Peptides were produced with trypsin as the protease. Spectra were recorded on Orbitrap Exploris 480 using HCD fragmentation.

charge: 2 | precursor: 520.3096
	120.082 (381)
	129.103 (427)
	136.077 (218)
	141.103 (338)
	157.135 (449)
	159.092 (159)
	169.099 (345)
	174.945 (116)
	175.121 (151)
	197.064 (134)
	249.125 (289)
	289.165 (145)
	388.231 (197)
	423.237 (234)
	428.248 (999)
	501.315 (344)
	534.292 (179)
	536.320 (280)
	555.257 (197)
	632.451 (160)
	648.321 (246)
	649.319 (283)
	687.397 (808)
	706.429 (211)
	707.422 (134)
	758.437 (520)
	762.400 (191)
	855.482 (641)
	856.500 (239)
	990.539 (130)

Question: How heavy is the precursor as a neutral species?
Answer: With 1.00728 as the proton mass, (m/z − 1.00728) × 2 = 1038.605 Da.

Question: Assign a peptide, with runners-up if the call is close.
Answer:
1. ALPAWLVNR, probability 99%

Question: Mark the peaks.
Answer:
175.121 → y1
289.165 → y2
388.231 → y3
501.315 → y4
687.397 → y5
758.437 → y6
855.482 → y7
428.248 → y7(2+)
157.135 → a2
141.103 → int(PA-28)
169.099 → int(PA)
159.092 → imm(W)

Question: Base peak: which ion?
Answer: m/z 428.248 corresponds to y7(2+), i.e. the last 7 residues (PAWLVNR), charge 2+.